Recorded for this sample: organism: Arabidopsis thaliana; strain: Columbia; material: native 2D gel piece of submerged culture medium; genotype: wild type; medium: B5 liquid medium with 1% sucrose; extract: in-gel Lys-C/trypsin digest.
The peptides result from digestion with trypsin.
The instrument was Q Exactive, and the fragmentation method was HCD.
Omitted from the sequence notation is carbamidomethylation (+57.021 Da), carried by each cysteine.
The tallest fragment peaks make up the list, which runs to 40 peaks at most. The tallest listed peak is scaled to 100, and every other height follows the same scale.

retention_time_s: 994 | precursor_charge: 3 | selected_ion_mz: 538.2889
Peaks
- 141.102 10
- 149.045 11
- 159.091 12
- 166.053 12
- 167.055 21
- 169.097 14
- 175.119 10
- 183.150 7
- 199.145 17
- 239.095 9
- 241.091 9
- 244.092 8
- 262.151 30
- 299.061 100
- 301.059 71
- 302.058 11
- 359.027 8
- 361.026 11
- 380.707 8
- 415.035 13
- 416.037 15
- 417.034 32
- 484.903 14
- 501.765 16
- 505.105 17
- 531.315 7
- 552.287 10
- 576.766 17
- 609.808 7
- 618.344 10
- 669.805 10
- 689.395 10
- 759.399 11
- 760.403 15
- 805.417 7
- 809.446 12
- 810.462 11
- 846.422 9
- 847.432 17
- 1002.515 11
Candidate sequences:
* APLIDTPTDTGEVKR, 99%
Modifications: none; Error: -1.2 ppm; Intensity explained: 17%; Bond coverage: 8 of 14; Order not shown by the fragments: A1-P2, P7-T8, T10-G11, E12-K14
Peaks accounted for: {"175.12": "y1 +R", "531.32": "y4 +EVK", "689.40": "y6 +TG", "1002.52": "y9 +PTD", "501.77": "y9^2", "552.29": "y10^2 +T", "609.81": "y11^2 +D", "169.10": "b2 +AP", "809.45": "b8", "141.10": "a2"}